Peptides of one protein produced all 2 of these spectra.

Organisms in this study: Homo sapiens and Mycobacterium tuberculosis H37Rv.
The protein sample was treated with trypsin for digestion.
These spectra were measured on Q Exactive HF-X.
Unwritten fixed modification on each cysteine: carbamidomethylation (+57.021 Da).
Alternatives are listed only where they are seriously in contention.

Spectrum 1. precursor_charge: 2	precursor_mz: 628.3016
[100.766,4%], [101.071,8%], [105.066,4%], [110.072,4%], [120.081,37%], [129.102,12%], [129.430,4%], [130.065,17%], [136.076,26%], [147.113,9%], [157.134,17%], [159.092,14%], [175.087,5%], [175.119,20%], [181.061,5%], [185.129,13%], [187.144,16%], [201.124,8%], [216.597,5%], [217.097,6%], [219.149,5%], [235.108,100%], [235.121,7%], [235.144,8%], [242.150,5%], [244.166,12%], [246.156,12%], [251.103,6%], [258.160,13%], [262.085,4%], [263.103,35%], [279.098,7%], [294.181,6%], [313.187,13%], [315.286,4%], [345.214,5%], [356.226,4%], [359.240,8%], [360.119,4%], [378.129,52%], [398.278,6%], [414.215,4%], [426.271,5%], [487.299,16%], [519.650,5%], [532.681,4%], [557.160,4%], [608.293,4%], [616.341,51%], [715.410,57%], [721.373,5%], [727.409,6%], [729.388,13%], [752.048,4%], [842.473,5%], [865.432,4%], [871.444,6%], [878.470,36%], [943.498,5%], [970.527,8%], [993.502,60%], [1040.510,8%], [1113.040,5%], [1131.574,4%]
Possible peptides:
1. DFDYVEQIAR | 0.99
Assignments:
[100.766,4%] ?, [101.071,8%] imm(Q), [105.066,4%] ?, [110.072,4%] ?, [120.081,37%] imm(F), [129.102,12%] ?, [129.430,4%] ?, [130.065,17%] ?, [136.076,26%] imm(Y), [147.113,9%] ?, [157.134,17%] int(IA-28), [159.092,14%] ?, [175.087,5%] ?, [175.119,20%] y1, [181.061,5%] ?, [185.129,13%] int(IA), [187.144,16%] ?, [201.124,8%] ?, [216.597,5%] ?, [217.097,6%] ?, [219.149,5%] ?, [235.108,100%] a2, [235.121,7%] ?, [235.144,8%] ?, [242.150,5%] int(QI), [244.166,12%] ?, [246.156,12%] y2, [251.103,6%] int(DY-28), [258.160,13%] ?, [262.085,4%] ?, [263.103,35%] b2, [279.098,7%] int(DY), [294.181,6%] ?, [313.187,13%] int(QIA), [315.286,4%] ?, [345.214,5%] ?, [356.226,4%] ?, [359.240,8%] y3, [360.119,4%] b3-18, [378.129,52%] b3, [398.278,6%] ?, [414.215,4%] ?, [426.271,5%] ?, [487.299,16%] y4, [519.650,5%] ?, [532.681,4%] ?, [557.160,4%] ?, [608.293,4%] ?, [616.341,51%] y5, [715.410,57%] y6, [721.373,5%] ?, [727.409,6%] ?, [729.388,13%] ?, [752.048,4%] ?, [842.473,5%] ?, [865.432,4%] ?, [871.444,6%] ?, [878.470,36%] y7, [943.498,5%] ?, [970.527,8%] ?, [993.502,60%] y8, [1040.510,8%] ?, [1113.040,5%] ?, [1131.574,4%] ?

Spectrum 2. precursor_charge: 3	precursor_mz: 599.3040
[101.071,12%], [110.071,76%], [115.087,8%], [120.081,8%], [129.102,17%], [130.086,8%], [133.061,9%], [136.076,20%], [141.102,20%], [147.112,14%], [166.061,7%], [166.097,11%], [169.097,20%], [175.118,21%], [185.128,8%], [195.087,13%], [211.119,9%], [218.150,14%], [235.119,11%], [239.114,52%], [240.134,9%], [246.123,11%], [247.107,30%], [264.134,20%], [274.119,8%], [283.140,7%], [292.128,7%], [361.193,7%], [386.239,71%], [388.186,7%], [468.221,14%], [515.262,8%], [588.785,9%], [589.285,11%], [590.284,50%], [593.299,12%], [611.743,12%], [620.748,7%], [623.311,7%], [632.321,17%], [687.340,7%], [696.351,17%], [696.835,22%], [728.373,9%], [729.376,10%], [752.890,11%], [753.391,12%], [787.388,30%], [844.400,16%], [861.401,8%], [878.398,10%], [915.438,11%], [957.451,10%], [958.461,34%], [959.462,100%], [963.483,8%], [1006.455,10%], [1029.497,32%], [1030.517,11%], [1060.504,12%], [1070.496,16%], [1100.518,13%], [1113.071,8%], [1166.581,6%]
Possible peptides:
1. QYLGAPHGELTQDPAAK | 0.99
Assignments:
[101.071,12%] a1, [110.071,76%] imm(H), [115.087,8%] ?, [120.081,8%] ?, [129.102,17%] y1-18, [130.086,8%] y1-17, [133.061,9%] ?, [136.076,20%] imm(Y), [141.102,20%] ?, [147.112,14%] y1, [166.061,7%] ?, [166.097,11%] ?, [169.097,20%] ?, [175.118,21%] ?, [185.128,8%] ?, [195.087,13%] ?, [211.119,9%] ?, [218.150,14%] y2, [235.119,11%] ?, [239.114,52%] ?, [240.134,9%] int(PAA), [246.123,11%] ?, [247.107,30%] ?, [264.134,20%] a2, [274.119,8%] b2-18, [283.140,7%] ?, [292.128,7%] b2, [361.193,7%] ?, [386.239,71%] y4, [388.186,7%] b3-17, [468.221,14%] b9-18^2+, [515.262,8%] y10^2+, [588.785,9%] ?, [589.285,11%] ?, [590.284,50%] ?, [593.299,12%] precursor-18^3+, [611.743,12%] ?, [620.748,7%] ?, [623.311,7%] y12-18^2+, [632.321,17%] y12^2+, [687.340,7%] y14-18^2+, [696.351,17%] y14^2+, [696.835,22%] b13-18^2+, [728.373,9%] ?, [729.376,10%] ?, [752.890,11%] y15^2+, [753.391,12%] y15^2+ isotope, [787.388,30%] ?, [844.400,16%] ?, [861.401,8%] ?, [878.398,10%] ?, [915.438,11%] ?, [957.451,10%] ?, [958.461,34%] ?, [959.462,100%] ?, [963.483,8%] ?, [1006.455,10%] ?, [1029.497,32%] ?, [1030.517,11%] ?, [1060.504,12%] ?, [1070.496,16%] ?, [1100.518,13%] ?, [1113.071,8%] ?, [1166.581,6%] y11

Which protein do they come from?
Glycerol-3-phosphate acyltransferase (plsB, P9WI61, Mycobacterium tuberculosis).

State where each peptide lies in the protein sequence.
QYLGAPHGELTQDPAAK (449-465), DFDYVEQIAR (763-772).

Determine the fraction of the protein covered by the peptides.
They cover 3% of the protein, 27 of its 789 residues.